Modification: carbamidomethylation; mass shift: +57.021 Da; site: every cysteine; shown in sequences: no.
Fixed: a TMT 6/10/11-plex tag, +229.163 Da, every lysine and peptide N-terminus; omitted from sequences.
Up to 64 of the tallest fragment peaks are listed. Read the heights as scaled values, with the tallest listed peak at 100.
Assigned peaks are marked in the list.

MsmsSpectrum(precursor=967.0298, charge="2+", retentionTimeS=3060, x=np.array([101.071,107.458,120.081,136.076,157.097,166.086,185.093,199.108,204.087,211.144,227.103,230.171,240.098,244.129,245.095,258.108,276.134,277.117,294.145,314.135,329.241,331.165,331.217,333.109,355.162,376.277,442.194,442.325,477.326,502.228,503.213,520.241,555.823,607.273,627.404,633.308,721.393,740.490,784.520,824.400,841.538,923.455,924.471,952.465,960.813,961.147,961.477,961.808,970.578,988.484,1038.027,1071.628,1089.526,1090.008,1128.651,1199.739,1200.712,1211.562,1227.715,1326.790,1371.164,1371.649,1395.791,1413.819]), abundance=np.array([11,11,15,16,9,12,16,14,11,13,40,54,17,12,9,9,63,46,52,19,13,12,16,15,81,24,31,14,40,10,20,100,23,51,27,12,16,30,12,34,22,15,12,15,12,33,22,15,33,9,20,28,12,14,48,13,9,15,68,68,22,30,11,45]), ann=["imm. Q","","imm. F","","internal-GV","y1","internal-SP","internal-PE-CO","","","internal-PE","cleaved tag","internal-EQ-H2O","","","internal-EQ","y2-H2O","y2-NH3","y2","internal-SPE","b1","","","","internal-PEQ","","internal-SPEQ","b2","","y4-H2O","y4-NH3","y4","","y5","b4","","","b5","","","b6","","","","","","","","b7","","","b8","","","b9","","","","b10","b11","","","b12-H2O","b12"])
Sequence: VLGQLTETGVVSPEQF, probability 99%
Modified residues: only the fixed ones | Theoretical neutral mass: 1932.0407 Da | Error: +2.2 ppm | Bonds covered: 13 of 15 | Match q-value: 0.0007 | Protein: Glucosamine 6-phosphate N-acetyltransferase (Gnpnat1, A0A8I6AKF3) | Position in protein: 56-71 | Protein's organism: Rattus norvegicus | Termini: one end was not made by the enzyme | Order taken from the database: G3-Q4, P13-E14

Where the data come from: The sample was sourced from Rattus norvegicus. Recorded for this sample: material: adenohypophysis; multiplexed conditions: negative control and GnRH (gonadorelin) treated. The proteins were cleaved with trypsin. Instrument and fragmentation method: Q Exactive HF, HCD.